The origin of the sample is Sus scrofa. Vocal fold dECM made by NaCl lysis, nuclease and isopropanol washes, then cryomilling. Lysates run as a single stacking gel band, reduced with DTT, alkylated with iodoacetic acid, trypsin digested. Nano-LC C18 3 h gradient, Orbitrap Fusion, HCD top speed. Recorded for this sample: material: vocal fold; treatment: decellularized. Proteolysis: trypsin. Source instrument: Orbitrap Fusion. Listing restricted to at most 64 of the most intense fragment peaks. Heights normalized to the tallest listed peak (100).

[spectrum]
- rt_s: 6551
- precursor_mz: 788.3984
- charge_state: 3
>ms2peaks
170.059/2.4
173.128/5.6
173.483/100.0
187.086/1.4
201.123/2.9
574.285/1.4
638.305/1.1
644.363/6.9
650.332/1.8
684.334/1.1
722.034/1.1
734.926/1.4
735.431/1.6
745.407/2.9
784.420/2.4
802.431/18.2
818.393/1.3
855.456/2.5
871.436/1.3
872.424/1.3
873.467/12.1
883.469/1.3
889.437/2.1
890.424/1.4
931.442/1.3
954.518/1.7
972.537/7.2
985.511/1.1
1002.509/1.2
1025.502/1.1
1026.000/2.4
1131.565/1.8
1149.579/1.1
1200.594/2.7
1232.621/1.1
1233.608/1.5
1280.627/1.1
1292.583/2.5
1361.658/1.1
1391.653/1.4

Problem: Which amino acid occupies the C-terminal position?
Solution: Lysine, i.e. K.

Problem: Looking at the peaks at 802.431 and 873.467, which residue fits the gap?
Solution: A gap of 71.036 fits alanine (A), residue mass 71.037.

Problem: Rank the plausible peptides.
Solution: TVTTGNPFALEC[Carboxymethyl]VVAGTPELSAK
Posterior probability: 99%

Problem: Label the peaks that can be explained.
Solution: 173.128 [a2] | 201.123 [b2] | 574.285 [b6] | 644.363 [y6] | 745.407 [y7] | 784.420 [y8-H2O] | 802.431 [y8] | 818.393 [b8] | 855.456 [y9-H2O] | 871.436 [b9-H2O] | 872.424 [b9-NH3] | 873.467 [y9] | 889.437 [b9] | 954.518 [y10-H2O] | 972.537 [y10] | 985.511 [b10-NH3] | 1131.565 [b11] | 1232.621 [y12] | 1292.583 [b12] | 1361.658 [y13] | 1391.653 [b13]

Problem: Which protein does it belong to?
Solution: Titin (A0A480SN35), residues 2122 to 2144.